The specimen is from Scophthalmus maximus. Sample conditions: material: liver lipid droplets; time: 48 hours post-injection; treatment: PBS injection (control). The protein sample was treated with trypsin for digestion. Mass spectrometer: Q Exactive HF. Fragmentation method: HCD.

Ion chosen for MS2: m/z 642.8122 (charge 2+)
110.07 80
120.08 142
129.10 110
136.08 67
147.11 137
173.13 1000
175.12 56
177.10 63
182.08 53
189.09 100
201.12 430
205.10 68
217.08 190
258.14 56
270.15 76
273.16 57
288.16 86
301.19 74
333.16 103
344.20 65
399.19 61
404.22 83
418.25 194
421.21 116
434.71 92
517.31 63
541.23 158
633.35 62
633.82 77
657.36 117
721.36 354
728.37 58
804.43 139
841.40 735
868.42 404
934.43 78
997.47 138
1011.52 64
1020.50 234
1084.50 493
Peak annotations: 147.11 y1 +K | 404.22 y3 +QE | 721.36 y6 +GM[Oxidation]I | 868.42 y7 +F | 434.71 y7^2 | 997.47 y8 +E | 1084.50 y9 +S | 201.12 b2 +SL | 288.16 b3 +S | 129.10 y1-H2O | 258.14 y2-H2O | 657.36 y6-CH4SO | 804.43 y7-CH4SO | 1020.50 y9-CH4SO | 270.15 b3-H2O | 399.19 b4-H2O | 173.13 a2 | 177.10 internal FG-CO | 189.09 internal SE-CO | 205.10 internal FG | 217.08 internal SE | 120.08 immonium F
Shortlist:
1) SLSEFGM[Oxidation]IQEK [very strong, 99%]
Elemental formula: C55H89N13O20S
Calculated monoisotopic mass: 1283.6068 Da
Precursor error: +2.4 ppm
Explained intensity: 68%
Residues whose order the peaks leave open: S1-L2, G6-I8, Q9-E10